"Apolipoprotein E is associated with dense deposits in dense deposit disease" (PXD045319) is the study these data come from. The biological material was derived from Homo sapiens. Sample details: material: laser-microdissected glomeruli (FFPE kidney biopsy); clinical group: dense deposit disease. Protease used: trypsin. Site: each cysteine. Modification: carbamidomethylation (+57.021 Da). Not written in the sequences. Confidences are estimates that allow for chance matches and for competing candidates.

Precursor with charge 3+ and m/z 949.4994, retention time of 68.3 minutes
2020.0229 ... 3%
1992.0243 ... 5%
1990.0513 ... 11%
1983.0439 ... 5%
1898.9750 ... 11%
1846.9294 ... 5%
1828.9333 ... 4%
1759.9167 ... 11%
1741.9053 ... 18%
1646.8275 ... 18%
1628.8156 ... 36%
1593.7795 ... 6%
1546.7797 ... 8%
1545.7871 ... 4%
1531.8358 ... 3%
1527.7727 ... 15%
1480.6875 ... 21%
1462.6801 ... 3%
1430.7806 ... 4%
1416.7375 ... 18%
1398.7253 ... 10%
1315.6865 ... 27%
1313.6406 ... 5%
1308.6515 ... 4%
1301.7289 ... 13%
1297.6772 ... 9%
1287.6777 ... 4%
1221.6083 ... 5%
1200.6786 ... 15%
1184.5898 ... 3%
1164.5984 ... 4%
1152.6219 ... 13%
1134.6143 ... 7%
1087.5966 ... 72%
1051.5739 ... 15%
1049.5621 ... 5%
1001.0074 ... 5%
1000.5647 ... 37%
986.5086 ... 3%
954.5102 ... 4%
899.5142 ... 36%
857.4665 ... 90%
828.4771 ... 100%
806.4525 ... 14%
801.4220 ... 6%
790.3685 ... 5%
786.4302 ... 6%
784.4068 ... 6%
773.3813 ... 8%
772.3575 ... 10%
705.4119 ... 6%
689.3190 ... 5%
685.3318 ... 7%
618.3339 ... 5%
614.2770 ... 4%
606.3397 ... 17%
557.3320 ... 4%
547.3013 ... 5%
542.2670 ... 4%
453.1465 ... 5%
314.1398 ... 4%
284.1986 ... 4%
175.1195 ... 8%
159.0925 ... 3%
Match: RPLGNFTAPPTYTETLSTAPLASWVR (almost certain)
Modifications: none | Precursor mass error: +0.0 ppm | Share of listed intensity explained: 75% | Cleavages seen: 15 of 25 | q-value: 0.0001 | Observed mass: 2845.476 Da | Residues the ladder does not order: R1-T7, P20-L21, S23-V25
Peaks accounted for: 175.1195 -> y1, 547.3013 -> y4, 618.3339 -> y5, 828.4771 -> y7, 899.5142 -> y8, 1000.5647 -> y9, 1087.5966 -> y10, 1200.6786 -> y11, 1301.7289 -> y12, 1430.7806 -> y13, 1990.0513 -> y18, 786.4302 -> b7, 857.4665 -> b8, 1051.5739 -> b10, 1152.6219 -> b11, 1315.6865 -> b12, 1416.7375 -> b13, 1545.7871 -> b14, 1646.8275 -> b15, 1759.9167 -> b16, 1846.9294 -> b17, 986.5086 -> y18-H2O^2+, 1134.6143 -> b11-H2O, 1297.6772 -> b12-H2O, 1398.7253 -> b13-H2O, 1527.7727 -> b14-H2O, 1628.8156 -> b15-H2O, 1741.9053 -> b16-H2O, 1828.9333 -> b17-H2O, 1001.0074 -> b19-H2O^2+, 689.3190 -> internal PPTYTE, 159.0925 -> immonium W